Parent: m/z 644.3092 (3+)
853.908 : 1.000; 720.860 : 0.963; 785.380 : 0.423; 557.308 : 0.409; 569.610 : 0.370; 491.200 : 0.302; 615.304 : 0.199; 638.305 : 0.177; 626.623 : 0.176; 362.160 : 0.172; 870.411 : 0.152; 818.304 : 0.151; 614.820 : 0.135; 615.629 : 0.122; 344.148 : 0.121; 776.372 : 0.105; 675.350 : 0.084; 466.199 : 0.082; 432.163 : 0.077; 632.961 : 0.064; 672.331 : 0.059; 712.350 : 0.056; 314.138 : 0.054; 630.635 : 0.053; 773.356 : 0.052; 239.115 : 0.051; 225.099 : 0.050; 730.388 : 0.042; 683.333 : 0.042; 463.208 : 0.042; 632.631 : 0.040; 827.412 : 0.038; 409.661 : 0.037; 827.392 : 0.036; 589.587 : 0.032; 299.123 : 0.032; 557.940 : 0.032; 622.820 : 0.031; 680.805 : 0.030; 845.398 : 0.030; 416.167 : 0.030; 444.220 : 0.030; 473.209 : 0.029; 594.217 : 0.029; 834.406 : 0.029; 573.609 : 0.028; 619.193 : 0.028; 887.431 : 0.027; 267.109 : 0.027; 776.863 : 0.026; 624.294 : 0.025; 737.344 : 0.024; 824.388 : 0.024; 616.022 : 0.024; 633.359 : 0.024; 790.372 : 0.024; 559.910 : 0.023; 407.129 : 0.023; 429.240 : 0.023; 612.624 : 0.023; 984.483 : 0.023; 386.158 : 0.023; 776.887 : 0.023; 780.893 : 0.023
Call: SHHEPDDILPDRENTR (99%)
Calculated monoisotopic mass: 1929.8929 Da
Neutral mass: 1929.906 Da
Residues whose order the peaks leave open: S1-H2, R12-R16
Fragment annotation: b2 (225.099) | int HE-CO (239.115) | int HE (267.109) | b3-H2O (344.148) | b3 (362.160) | b7²⁺ (409.661) | y7²⁺ (444.220) | a4 (463.208) | b8²⁺ (466.199) | b4 (491.200) | y9²⁺ (557.308) | y14³⁺ (569.610) | y10²⁺ (614.820) | parent-H2O³⁺ (638.305) | y11²⁺ (672.331) | y5 (675.350) | y12-NH3²⁺ (712.350) | y12²⁺ (720.860) | y6-NH3 (773.356) | y13-H2O²⁺ (776.372) | y13-NH3²⁺ (776.863) | y13²⁺ (785.380) | y6 (790.372) | b7 (818.304) | y14-NH3²⁺ (845.398) | y14²⁺ (853.908) | y7-NH3 (870.411) | y7 (887.431)

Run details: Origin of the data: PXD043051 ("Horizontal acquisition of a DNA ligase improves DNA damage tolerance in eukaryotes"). Sample origin: Adineta vaga. Proteins were subjected to digestion with trypsin. The peptides were measured on timsTOF Pro.